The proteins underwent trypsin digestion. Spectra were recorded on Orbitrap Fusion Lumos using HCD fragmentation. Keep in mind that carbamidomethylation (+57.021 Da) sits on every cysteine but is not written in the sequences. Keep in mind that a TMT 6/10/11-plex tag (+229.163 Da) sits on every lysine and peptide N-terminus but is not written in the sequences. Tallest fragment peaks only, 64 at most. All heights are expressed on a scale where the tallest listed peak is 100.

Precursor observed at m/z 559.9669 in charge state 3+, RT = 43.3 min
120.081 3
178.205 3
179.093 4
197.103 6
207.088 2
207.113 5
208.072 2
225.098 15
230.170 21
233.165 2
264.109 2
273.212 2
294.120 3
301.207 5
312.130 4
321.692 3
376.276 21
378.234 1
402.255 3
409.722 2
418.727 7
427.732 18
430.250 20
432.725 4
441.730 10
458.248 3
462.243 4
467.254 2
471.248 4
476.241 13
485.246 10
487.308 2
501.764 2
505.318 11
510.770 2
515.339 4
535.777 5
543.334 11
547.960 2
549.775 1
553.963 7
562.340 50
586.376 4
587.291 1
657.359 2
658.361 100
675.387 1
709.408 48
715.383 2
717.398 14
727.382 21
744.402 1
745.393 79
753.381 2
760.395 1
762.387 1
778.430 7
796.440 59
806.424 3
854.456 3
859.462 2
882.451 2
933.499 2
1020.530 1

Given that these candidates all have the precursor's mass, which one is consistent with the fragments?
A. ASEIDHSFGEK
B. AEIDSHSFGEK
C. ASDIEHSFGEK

B
The b and y ions that match come to 13 for A, 18 for B and 13 for C.

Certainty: confident
Peak labels: 120.081 [imm(F)], 197.103 [SH-28 internal], 207.088 [SH-18 internal], 225.098 [SH internal], 230.170 [cleaved tag], 273.212 [a1], 294.120 [SHS-18 internal], 301.207 [b1], 312.130 [SHS internal], 376.276 [y1], 402.255 [a2], 430.250 [b2], 432.725 [b6-18^2], 441.730 [b6^2], 458.248 [y6-18^2], 467.254 [y6^2], 476.241 [b7-18^2], 485.246 [b7^2], 487.308 [y2-18], 501.764 [y7-18^2], 505.318 [y2], 510.770 [y7^2], 515.339 [a3], 543.334 [b3], 549.775 [b8-18^2], 553.963 [parent-18^3], 562.340 [y3], 587.291 [b9^2], 658.361 [b4], 709.408 [y4], 717.398 [a5], 727.382 [b5-18], 745.393 [b5], 778.430 [y5-18], 796.440 [y5], 854.456 [a6], 882.451 [b6], 933.499 [y6], 1020.530 [y7]